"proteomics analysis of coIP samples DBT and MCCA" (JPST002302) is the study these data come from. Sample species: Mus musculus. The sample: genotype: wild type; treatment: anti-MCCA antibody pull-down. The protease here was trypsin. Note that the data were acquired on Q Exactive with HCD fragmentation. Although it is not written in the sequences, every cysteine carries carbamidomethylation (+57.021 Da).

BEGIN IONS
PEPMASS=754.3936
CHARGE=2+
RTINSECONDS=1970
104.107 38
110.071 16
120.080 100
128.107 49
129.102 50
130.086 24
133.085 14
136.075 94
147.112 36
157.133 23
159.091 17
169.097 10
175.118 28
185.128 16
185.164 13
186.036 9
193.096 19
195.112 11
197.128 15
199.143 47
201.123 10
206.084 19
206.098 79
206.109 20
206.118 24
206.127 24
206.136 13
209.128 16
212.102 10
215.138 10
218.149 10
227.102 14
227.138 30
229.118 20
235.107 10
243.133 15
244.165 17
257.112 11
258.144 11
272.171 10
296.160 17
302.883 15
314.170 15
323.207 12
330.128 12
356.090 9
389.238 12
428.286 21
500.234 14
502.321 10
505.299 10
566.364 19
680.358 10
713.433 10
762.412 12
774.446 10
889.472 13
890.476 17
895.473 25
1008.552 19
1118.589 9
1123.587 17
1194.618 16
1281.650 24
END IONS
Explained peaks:
  147.112 y1 +K
  389.238 y3 +LE
  502.321 y4 +L
  895.473 y7 +ETY
  1008.552 y8 +I
  1123.587 y9 +D
  1194.618 y10 +A
  1281.650 y11 +S
  227.138 b2 +[Acetyl]-LA
  314.170 b3 +S
  500.234 b5 +AD
  129.102 y1-H2O
  130.086 y1-NH3
  258.144 y2-H2O
  209.128 b2-H2O
  296.160 b3-H2O
  128.107 a1
  199.143 a2
  136.075 imm Y
Ranked matches:
1. [Acetyl]-LASADIETYLLEK - 0.80